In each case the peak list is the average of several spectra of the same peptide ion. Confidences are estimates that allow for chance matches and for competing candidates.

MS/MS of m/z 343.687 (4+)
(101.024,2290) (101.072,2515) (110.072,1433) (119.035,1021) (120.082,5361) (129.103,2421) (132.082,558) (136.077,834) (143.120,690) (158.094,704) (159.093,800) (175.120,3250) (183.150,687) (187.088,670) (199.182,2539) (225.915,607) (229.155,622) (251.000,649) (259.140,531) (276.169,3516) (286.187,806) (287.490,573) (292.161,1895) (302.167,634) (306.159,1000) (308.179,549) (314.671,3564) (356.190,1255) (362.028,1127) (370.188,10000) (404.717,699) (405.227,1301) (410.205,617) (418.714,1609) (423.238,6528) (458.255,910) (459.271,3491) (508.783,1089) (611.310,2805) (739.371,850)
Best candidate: GRYPHQPLFTR
Assignment confidence: 99%
Modified residues: none | From protein: Ferric enterobactin transport ATP-binding protein FepC (fepC, P23878) | Order taken from the database: G1-H5
Fragment assignments:
101.072  immonium Q
110.072  immonium H
120.082  immonium F
136.077  immonium Y
158.094  y1-NH3
175.120  y1
259.140  y2-NH3
276.169  y2
306.159  b5++
370.188  b6++
405.227  y3-H2O
410.205  b7-NH3++
418.714  b7++
423.238  y3
459.271  internal-PLFT
611.310  b5
739.371  b6

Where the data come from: The sample analysed here came from Escherichia coli. Ions fragmented via HCD.